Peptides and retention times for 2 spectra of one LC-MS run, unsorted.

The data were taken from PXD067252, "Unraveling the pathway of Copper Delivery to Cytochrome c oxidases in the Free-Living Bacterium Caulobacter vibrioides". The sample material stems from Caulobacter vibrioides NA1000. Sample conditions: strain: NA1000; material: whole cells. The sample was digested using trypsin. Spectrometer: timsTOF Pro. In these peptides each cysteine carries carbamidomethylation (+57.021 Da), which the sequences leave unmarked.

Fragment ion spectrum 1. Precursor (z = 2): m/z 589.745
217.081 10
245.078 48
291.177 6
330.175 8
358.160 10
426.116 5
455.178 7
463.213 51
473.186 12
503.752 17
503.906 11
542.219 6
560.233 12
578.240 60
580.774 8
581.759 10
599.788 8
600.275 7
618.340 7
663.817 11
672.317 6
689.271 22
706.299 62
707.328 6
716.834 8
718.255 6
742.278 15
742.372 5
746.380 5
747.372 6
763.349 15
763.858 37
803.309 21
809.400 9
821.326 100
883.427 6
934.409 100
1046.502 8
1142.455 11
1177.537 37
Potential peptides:
#1 DELDQN[Deamidated]GDGSK: secure
Fragment matches:
821.326,y8
934.409,y9
706.299,y7
578.240,y6
463.213,y5
245.078,b2
689.271,y7-17
803.309,y8-18
473.186,b4
560.233,y6-18
358.160,b3
217.081,a2
455.178,b4-18
Eluted at 13.9 min

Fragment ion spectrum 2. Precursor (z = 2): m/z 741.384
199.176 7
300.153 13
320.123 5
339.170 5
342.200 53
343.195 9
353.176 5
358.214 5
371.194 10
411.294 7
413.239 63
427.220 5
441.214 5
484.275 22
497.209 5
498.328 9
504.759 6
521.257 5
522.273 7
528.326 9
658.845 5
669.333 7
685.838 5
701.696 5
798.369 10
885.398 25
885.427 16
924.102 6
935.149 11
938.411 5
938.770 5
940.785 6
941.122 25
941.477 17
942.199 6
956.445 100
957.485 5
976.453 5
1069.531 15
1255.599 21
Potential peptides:
#1 ILDAIASEFEAFR: secure
Fragment matches:
956.445,y8
413.239,b4
342.200,b3
885.398,y7
1255.599,y11
1069.531,y9
300.153,internal LDA
371.194,internal DAIA
798.369,y6
343.195,internal AIAS
669.333,y5
522.273,y4
Eluted at 45.5 min